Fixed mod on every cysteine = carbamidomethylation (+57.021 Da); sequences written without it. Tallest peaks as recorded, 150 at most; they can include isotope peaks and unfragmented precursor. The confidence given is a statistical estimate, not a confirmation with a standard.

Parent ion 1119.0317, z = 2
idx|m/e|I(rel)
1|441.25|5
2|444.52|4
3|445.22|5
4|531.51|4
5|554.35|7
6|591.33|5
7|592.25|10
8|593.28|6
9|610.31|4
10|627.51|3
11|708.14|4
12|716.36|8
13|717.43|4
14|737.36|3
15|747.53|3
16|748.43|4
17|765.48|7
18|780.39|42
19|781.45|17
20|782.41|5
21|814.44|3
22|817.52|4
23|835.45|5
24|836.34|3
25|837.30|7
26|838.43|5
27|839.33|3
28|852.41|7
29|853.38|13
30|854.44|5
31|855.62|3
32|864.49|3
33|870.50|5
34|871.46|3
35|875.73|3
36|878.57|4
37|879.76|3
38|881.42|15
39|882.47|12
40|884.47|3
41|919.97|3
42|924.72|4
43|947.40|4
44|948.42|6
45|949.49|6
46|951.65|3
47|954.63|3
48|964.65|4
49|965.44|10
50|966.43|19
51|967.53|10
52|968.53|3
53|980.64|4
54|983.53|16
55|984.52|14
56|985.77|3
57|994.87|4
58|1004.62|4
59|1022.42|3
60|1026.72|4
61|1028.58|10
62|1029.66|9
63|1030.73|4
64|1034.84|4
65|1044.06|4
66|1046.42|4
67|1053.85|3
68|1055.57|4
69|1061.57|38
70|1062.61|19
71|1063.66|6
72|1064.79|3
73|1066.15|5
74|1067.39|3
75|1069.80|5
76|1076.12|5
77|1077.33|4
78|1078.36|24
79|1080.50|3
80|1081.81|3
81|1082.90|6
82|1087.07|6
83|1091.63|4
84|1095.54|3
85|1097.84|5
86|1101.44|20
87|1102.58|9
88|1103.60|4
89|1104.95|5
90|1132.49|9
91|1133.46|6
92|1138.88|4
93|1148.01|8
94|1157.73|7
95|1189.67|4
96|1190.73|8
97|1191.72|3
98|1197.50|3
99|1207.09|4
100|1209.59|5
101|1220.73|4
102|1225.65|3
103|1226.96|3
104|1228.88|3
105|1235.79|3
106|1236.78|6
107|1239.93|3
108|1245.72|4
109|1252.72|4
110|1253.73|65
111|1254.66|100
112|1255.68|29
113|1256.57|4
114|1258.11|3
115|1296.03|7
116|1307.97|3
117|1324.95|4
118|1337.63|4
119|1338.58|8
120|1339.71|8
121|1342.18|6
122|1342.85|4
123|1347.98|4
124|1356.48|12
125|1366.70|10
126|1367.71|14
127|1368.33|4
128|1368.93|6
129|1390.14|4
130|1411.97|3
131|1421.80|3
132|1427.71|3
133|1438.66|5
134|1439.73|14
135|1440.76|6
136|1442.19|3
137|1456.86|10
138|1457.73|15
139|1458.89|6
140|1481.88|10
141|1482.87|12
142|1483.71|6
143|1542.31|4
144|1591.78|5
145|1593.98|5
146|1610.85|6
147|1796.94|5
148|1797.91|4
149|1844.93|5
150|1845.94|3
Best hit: QTYSFQDLPQ(+0.98)FTPEIFM(+15.99)K 98%
Monoisotopic mass: 2236.0398 Da
Intensity explained: 38%
Backbone bonds with an ion: 11 of 17
Residues whose order the peaks leave open: Q1-Y3, S4-F5, P13-E14, F16-K18
Matched peaks: y10 at 1254.66; y6 at 780.39; y10+i at 1255.68; b8-17 at 966.43; y6+i at 781.45; b8 at 983.53; y7 at 881.42; b12 at 1457.73; b12-18 at 1439.73; y11 at 1367.71; b7-17 at 853.38; y12 at 1482.87; b8-17+i at 967.53; y8 at 1028.58; b8-18 at 965.44; b11-18 at 1338.58; b11-18+i at 1339.71; b7-18 at 852.41; y4 at 554.35; b12+i at 1458.89; y13 at 1610.85; y12+i at 1483.71; b7-17+i at 854.44; b15 at 1796.94; y3 at 441.25; b10 at 1209.59; y15 at 1844.93; b15+i at 1797.91; b5-17 at 610.31; y15+i at 1845.94; b9 at 1080.50; y7-17 at 864.49; b6-18 at 737.36

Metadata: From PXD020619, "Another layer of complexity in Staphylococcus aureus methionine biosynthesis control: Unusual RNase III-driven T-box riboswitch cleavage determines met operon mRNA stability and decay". Source organism: Staphylococcus aureus subsp. aureus str. Newman. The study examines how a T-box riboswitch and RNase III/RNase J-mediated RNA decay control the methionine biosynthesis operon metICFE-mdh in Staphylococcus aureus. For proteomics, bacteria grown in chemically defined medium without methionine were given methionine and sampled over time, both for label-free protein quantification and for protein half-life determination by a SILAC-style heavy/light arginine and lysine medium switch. The sample: strain: Newman; material: cells; medium: chemically defined medium without methionine; treatment: methionine addition after methionine deprivation; dose: 10 mM methionine; time: 60 min after methionine addition; method: Orbitrap Elite, label-free. The enzyme used for digestion was trypsin. Peptides were fragmented with CID. Fragment m/z values are accurate only to about 0.5.